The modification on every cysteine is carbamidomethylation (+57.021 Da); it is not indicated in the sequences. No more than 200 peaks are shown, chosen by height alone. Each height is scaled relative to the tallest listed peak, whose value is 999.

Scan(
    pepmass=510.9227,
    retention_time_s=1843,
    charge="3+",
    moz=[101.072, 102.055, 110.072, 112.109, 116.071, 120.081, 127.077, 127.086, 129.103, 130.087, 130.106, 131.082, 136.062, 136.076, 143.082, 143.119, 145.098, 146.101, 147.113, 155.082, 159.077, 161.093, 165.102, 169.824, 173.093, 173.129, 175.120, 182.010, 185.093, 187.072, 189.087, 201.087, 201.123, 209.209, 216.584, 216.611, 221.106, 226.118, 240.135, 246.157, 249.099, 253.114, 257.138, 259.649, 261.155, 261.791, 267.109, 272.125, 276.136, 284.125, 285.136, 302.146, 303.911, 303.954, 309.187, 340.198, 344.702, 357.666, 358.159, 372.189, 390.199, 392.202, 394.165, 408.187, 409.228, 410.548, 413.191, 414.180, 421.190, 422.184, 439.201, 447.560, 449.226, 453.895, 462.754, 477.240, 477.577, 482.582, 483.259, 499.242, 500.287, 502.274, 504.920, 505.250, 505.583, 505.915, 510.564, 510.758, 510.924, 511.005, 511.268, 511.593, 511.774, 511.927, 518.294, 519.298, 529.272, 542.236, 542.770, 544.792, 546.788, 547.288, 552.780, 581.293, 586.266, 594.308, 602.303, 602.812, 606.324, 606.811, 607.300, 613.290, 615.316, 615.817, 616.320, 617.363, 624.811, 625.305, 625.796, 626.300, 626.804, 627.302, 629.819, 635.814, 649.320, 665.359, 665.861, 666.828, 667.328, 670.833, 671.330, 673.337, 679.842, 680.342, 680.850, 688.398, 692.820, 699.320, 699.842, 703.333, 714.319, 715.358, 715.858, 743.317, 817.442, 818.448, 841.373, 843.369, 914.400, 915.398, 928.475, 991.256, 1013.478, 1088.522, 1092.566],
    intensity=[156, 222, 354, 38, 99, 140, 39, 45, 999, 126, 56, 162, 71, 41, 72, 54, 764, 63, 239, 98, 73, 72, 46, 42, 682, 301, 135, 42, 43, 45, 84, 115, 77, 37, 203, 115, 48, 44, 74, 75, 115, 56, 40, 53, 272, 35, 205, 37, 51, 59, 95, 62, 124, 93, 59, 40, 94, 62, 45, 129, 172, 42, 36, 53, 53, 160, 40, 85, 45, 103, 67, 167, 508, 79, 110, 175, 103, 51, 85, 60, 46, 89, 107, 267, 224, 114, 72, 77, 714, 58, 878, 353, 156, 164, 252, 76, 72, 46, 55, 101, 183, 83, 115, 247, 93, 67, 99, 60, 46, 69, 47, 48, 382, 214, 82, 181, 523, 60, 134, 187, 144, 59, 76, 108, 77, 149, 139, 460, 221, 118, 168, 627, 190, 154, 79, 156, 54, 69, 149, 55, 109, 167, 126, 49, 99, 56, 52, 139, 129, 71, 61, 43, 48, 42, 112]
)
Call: TAEHFQEAVKENK
Match confidence: high, 99%
Mods: none
Precursor error: -0.8 ppm
Cleavages seen: 12 of 12
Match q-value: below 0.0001
Organism: Mus musculus
Neutral mass: 1529.746 Da
Stretches of unproven order: none
Peak labels:
m/z 147.113: y1+
m/z 261.155: y2+
m/z 131.082: y2++
m/z 390.199: y3+
m/z 518.294: y4+
m/z 259.649: y4++
m/z 617.363: y5+
m/z 309.187: y5++
m/z 688.398: y6+
m/z 344.702: y6++
m/z 817.442: y7+
m/z 409.228: y7++
m/z 1092.566: y9+
m/z 546.788: y9++
m/z 615.316: y10++
m/z 410.548: y10+++
m/z 679.842: y11++
m/z 715.358: y12++
m/z 477.240: y12+++
m/z 173.093: b2+
m/z 439.201: b4+
m/z 586.266: b5+
m/z 714.319: b6+
m/z 357.666: b6++
m/z 843.369: b7+
m/z 422.184: b7++
m/z 914.400: b8+
m/z 1013.478: b9+
m/z 635.814: b11++
m/z 692.820: b12++
m/z 129.103: y1-H2O+
m/z 130.087: y1-NH3+
m/z 372.189: y3-H2O+
m/z 500.287: y4-H2O+
m/z 928.475: y8-NH3+
m/z 606.324: y10-H2O++
m/z 606.811: y10-NH3++
m/z 670.833: y11-H2O++
m/z 671.330: y11-NH3++
m/z 155.082: b2-H2O+
m/z 284.125: b3-H2O+
m/z 421.190: b4-H2O+
m/z 145.098: a2+
m/z 504.920: precursor-H2O+++
m/z 505.250: precursor-NH3+++
m/z 510.924: precursor+++
m/z 201.087: internal AE
m/z 249.099: internal EH-H2O
m/z 257.138: internal HF-CO
m/z 267.109: internal EH
m/z 276.136: internal FQ
m/z 285.136: internal HF
m/z 413.191: internal HFQ
m/z 414.180: internal EHF
m/z 542.236: internal EHFQ
m/z 101.072: imm. Q
m/z 102.055: imm. E
m/z 110.072: imm. H
m/z 120.081: imm. F
m/z 130.106: y1-H2O+ isotope
m/z 146.101: a2+ isotope
m/z 477.577: y12+++ isotope
m/z 505.583: precursor-NH3+++ isotope
m/z 505.915: precursor-NH3+++ 2nd isotope
m/z 519.298: y4+ isotope
m/z 547.288: y9++ isotope
m/z 615.817: y10++ isotope
m/z 616.320: y10++ 2nd isotope
m/z 680.342: y11++ isotope
m/z 680.850: y11++ 2nd isotope
m/z 715.858: y12++ isotope
m/z 818.448: y7+ isotope
m/z 915.398: b8+ isotope

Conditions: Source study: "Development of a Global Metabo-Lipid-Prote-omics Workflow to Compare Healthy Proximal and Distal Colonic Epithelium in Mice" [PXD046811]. Source organism: Mus musculus. Sample conditions: genotype: wild type; health: healthy. Digest: trypsin. Spectra were acquired by HCD fragmentation; the instrument was Q Exactive HF-X.